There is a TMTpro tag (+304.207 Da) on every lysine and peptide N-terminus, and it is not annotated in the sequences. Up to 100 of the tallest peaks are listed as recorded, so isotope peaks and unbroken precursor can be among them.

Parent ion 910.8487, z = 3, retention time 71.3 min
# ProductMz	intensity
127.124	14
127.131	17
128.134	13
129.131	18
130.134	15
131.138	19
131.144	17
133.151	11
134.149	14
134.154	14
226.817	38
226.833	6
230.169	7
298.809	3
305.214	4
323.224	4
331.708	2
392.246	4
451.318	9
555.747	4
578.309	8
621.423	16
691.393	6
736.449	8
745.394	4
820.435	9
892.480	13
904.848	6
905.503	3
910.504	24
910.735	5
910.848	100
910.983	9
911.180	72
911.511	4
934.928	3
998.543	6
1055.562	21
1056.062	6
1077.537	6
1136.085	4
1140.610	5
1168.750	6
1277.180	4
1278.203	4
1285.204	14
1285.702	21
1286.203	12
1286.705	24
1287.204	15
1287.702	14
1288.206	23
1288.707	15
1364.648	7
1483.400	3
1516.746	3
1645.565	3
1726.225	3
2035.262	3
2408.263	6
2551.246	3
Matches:
* SGEIEQESAEVVKDGLK [very strong]
Modifications: only the fixed ones | Formula: C100[13C]21H203N23[15N]6O40 | Theoretical neutral mass: 2729.5269 Da | Error: -1.0 ppm | Matched intensity: 60% | Bonds covered: 10 of 16 | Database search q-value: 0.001 | Species: Bdellovibrio bacteriovorus | Order not fixed by the main ion series: G2-E3, Q6-E7, S8-E10, G15-L16
Matched peaks: 451.318 = y(1) +K | 621.423 = y(3) +GL | 736.449 = y(4) +D | 1168.750 = y(5) +K | 392.246 = b(1) +S | 578.309 = b(3) +GE | 691.393 = b(4) +I | 820.435 = b(5) +E | 1077.537 = b(7) +QE | 1364.648 = b(10) +SAE | 1055.562 = b(14)^2 | 1140.610 = b(16)^2 +GL | 904.848 = precursor-H2O^3 | 910.848 = precursor^3 | 305.214 = whole tag | 127.124 = tag reporter | 127.131 = tag reporter | 128.134 = tag reporter | 129.131 = tag reporter | 130.134 = tag reporter | 131.138 = tag reporter | 131.144 = tag reporter | 133.151 = tag reporter | 134.149 = tag reporter | 134.154 = tag reporter | 911.180 = precursor^3 13C | 911.511 = precursor^3 13C2 | 1056.062 = b(14)^2 13C

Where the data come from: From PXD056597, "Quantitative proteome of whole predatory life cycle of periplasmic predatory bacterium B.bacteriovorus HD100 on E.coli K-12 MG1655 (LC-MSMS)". Organism: Bdellovibrio bacteriovorus HD100. Experimental condition: strain: HD100 and K-12 MG1655; material: cell pellet; genotype: wild type; medium: Ca/HEPES buffer. Protease used: trypsin. MS used: Orbitrap Fusion Lumos.